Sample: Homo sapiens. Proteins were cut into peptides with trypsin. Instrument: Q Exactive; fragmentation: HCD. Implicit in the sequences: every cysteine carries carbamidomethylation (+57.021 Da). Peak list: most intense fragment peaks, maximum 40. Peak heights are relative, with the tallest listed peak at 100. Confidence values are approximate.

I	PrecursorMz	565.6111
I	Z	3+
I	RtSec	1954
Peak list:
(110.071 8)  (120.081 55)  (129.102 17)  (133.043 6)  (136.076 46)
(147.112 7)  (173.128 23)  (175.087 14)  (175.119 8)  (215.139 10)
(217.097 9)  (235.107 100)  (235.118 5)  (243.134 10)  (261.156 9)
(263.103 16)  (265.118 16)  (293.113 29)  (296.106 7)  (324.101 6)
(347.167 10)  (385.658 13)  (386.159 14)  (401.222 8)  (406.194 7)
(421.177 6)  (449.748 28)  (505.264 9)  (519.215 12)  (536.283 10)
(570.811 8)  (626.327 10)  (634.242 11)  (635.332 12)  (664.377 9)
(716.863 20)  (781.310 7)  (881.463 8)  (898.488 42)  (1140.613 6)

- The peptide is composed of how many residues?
  13 residues.

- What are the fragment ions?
  y1 +K = 147.11; y2 +N = 261.16; y4 +FQ = 536.28; y5 +K = 664.38; y6(2+) +H = 401.22; y7 +P = 898.49; y7(2+) = 449.75; y9 +LE = 1140.61; y9(2+) = 570.81; y10(2+) +E = 635.33; y11(2+) +Y = 716.86; b2 +DF = 263.10; y1-18 = 129.10; y7-17 = 881.46; y8-18(2+) = 505.26; y10-18(2+) = 626.33; a2 = 235.11; int(EL-28) = 215.14; int(PH) = 235.12; int(EL) = 243.13; int(YE-28) = 265.12; int(YE) = 293.11; int(YEL) = 406.19; H immonium = 110.07; F immonium = 120.08; Y immonium = 136.08

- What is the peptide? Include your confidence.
  DFYELEPHKFQNK
Probability: 99%

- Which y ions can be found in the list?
  y1, y2, y4, y5, y6, y7, y9, y10 and y11.

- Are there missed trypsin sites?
  Yes: after K9 (1 in all).

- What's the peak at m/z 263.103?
  m/z 263.103 is labelled b2, which refers to the first 2 residues (DF), charge 1+.